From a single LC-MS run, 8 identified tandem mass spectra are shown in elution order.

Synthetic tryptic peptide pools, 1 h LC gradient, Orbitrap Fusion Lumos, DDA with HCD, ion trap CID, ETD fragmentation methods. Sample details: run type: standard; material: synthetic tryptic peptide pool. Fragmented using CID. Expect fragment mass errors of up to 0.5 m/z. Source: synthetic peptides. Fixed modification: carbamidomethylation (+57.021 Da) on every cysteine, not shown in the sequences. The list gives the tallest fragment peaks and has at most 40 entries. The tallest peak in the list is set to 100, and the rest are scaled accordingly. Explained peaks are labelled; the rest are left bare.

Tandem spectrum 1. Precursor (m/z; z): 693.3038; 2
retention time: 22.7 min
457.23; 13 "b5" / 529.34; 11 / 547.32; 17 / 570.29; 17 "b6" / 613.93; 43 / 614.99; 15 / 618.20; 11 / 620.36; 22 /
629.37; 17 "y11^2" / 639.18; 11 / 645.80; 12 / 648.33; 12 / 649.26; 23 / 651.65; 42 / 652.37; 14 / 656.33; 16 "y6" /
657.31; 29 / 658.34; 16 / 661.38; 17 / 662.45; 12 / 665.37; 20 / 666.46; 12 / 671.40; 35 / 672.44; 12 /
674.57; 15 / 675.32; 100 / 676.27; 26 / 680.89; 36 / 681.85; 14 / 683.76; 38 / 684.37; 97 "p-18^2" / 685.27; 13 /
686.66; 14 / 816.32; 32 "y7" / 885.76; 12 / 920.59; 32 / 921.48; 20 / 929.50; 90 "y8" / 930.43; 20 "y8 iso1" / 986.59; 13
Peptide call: AGDNVICGSYDSK
Probability: 0.90
Mods: only the fixed ones | Mass error: +0.1 ppm | Cleavage: one end was not made by the enzyme

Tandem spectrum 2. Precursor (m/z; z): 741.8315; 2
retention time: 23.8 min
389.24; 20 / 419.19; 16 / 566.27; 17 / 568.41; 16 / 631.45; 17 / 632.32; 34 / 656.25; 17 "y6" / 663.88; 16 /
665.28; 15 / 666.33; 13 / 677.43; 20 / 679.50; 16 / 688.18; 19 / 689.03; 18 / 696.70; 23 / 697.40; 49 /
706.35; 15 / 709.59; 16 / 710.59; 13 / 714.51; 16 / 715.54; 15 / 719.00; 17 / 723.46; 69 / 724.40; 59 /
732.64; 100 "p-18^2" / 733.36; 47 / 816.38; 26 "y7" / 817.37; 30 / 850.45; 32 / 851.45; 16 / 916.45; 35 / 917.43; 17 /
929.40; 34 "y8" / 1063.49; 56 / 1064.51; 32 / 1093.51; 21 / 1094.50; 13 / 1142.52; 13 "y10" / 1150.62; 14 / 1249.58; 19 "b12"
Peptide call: PAGDNVICGSYDSK
Probability: 0.90
Mods: only the fixed ones | Mass error: +1.9 ppm | Cleavage: one end was not made by the enzyme

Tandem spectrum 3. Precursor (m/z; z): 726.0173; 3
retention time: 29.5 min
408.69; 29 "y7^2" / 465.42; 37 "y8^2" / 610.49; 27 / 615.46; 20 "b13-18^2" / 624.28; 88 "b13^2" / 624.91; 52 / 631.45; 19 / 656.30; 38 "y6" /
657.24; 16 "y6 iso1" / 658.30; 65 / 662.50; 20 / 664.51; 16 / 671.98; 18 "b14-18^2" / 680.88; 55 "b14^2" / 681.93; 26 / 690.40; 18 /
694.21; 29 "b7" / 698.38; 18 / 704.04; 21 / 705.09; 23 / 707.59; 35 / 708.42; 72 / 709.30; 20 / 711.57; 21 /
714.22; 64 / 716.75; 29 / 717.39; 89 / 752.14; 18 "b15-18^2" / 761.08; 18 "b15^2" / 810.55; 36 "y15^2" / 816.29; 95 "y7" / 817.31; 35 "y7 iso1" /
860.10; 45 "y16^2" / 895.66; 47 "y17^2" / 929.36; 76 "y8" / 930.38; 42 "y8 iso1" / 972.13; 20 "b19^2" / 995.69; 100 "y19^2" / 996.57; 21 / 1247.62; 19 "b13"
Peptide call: VSSLAVHPAGDNVICGSYDSK
Probability: 0.90
Mods: only the fixed ones | Mass error: +1.6 ppm | Cleavage: one end was not made by the enzyme

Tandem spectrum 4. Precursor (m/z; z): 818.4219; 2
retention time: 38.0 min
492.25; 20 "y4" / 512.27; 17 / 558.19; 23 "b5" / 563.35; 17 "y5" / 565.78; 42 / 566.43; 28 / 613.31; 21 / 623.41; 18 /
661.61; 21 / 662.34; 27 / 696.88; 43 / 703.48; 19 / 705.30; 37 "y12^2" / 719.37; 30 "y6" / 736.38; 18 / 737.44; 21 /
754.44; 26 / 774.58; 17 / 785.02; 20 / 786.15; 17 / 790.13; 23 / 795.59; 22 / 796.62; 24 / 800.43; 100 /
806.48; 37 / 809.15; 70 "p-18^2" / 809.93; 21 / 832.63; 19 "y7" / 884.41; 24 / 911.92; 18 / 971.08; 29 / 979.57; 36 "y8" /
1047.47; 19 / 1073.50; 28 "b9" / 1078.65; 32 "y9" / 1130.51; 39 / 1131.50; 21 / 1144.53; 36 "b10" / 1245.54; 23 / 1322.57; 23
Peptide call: PEESDVFLRAPFTK
Probability: 0.99
Mods: none | Mass error: -0.7 ppm | Cleavage: one end was not made by the enzyme

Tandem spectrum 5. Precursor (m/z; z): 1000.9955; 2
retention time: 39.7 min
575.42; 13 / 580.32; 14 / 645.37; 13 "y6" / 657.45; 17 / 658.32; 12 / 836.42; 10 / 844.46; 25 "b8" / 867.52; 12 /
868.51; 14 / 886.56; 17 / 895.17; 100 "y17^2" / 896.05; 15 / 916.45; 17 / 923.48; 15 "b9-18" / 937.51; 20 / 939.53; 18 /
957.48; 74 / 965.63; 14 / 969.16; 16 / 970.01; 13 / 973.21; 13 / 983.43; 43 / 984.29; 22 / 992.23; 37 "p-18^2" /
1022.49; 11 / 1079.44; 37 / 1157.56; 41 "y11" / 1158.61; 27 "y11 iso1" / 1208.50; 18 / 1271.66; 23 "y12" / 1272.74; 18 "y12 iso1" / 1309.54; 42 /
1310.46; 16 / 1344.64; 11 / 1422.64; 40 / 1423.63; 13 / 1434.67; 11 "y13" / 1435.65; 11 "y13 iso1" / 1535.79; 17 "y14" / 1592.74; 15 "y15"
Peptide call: PDPVGTYNPACALALNEAK
Probability: 0.90
Mods: only the fixed ones | Mass error: +4.6 ppm | Cleavage: one end was not made by the enzyme

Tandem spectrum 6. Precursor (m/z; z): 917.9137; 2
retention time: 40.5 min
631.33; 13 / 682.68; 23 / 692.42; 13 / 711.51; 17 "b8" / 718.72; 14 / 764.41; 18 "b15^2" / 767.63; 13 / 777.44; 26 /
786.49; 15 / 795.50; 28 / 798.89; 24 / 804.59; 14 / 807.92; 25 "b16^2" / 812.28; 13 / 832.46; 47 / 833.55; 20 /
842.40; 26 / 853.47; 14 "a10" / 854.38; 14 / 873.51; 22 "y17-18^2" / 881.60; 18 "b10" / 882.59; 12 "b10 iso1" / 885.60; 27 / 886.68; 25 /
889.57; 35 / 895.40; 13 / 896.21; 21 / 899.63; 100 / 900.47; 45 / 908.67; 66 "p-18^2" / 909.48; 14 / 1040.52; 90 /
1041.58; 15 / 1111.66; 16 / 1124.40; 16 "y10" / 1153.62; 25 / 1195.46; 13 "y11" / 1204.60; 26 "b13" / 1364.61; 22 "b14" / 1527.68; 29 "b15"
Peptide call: ALEAALAAGLHDACYSSD
Probability: 0.90
Mods: only the fixed ones | Mass error: -4.1 ppm | Cleavage: one end was not made by the enzyme

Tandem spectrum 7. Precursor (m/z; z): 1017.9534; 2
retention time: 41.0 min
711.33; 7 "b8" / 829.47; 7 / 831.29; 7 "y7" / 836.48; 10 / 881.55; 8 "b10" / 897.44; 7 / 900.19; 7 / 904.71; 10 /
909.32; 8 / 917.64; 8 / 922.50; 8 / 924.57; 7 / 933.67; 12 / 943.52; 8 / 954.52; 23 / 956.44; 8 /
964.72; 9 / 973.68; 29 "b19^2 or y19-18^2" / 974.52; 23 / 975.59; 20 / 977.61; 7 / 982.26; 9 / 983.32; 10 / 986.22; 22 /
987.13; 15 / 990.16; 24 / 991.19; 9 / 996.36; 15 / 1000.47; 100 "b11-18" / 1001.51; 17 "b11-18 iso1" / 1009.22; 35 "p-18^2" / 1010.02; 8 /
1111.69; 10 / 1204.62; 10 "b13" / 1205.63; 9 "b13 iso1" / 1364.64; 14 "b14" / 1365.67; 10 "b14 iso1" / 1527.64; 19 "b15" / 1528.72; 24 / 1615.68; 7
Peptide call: ALEAALAAGLHDACYSSDEA
Probability: 0.90
Mods: only the fixed ones | Mass error: -3.8 ppm | Cleavage: one end was not made by the enzyme

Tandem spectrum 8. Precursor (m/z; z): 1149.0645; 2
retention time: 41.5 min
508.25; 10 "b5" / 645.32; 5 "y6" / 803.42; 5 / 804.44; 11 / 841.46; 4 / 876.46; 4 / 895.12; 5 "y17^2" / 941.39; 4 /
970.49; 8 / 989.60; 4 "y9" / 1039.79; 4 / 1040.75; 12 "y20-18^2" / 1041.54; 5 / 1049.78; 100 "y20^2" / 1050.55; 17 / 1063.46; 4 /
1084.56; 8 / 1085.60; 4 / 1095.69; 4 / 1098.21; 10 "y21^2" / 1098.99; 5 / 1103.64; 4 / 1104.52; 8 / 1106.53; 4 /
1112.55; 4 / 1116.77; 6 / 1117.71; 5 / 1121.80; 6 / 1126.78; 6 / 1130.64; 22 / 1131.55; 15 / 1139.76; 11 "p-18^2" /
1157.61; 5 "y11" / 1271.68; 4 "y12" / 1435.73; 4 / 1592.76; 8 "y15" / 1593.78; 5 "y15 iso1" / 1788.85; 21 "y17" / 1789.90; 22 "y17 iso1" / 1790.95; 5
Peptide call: TPPPDPVGTYNPACALALNEAK at M+1
Probability: 0.85
Mods: only the fixed ones